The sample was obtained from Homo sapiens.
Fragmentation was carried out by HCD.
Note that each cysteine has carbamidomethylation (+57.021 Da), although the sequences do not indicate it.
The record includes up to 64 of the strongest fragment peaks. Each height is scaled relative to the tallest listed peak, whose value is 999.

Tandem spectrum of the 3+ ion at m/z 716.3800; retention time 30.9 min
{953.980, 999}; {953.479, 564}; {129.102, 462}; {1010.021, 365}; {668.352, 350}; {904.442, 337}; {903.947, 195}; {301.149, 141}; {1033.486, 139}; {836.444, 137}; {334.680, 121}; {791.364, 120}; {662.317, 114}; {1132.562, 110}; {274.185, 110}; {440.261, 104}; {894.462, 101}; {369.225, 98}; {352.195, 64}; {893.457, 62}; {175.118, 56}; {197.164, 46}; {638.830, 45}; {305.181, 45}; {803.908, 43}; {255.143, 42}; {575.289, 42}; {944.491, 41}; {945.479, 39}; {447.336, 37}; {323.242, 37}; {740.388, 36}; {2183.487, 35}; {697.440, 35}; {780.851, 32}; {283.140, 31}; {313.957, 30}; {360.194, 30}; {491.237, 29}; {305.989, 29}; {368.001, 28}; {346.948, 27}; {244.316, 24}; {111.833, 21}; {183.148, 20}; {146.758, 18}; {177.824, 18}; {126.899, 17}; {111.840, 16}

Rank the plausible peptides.
KIVAERPGTNSTGPAPMAPPR (confident)

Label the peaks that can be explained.
y1 = 175.118, y3 = 369.225, y4 = 440.261, y6 = 668.352, y6(2+) = 334.680, y8 = 836.444, y9 = 893.457, y16(2+) = 803.908, y18(2+) = 903.947, y19(2+) = 953.479, y20(2+) = 1010.021, b6 = 697.440, y2-17 = 255.143, y3-17 = 352.195, b3-18 = 323.242, y18(2+) M+1 = 904.442, y19(2+) M+1 = 953.980

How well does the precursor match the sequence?
The error is -6.3 ppm, given a calculated m/z of 716.3845.

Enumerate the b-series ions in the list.
b6.

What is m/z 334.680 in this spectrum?
Peak m/z 334.680 -> y6(2+): the last 6 residues (PMAPPR), charge 2+.

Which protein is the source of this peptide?
Transcription intermediary factor 1-beta (TRIM28, Q13263), residues 407 to 427.